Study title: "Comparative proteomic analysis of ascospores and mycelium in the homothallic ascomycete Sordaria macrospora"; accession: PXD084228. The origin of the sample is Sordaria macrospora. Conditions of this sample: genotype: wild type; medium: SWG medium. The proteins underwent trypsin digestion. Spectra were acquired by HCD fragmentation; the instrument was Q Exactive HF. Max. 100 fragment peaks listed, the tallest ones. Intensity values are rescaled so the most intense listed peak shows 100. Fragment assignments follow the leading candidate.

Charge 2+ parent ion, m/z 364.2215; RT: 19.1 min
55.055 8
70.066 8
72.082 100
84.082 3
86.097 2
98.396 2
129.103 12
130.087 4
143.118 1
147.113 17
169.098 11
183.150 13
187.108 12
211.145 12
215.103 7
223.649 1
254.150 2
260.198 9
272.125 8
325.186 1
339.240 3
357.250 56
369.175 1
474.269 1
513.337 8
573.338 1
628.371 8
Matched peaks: y1 +K at 147.113, y2 +L at 260.198, y3 +P at 357.250, y5 +GV at 513.337, y6 +N(deam) at 628.371, b2 +VN(deam) at 215.103, b3 +G at 272.125, y1-H2O at 129.103, y1-NH3 at 130.087, y3-H2O at 339.240, a2 at 187.108, int. PL-CO at 183.150, int. PL at 211.145, int. GVP at 254.150, int. N(deam)GVP at 369.175, imm. P at 70.066, imm. V at 72.082, imm. K-NH3 at 84.082, imm. L/I at 86.097
Suggested sequence: VN(deam)GVPLK (99%)
Precursor mass error: +1.2 ppm | Intensity explained: 92% | Cleavages seen: 6 of 6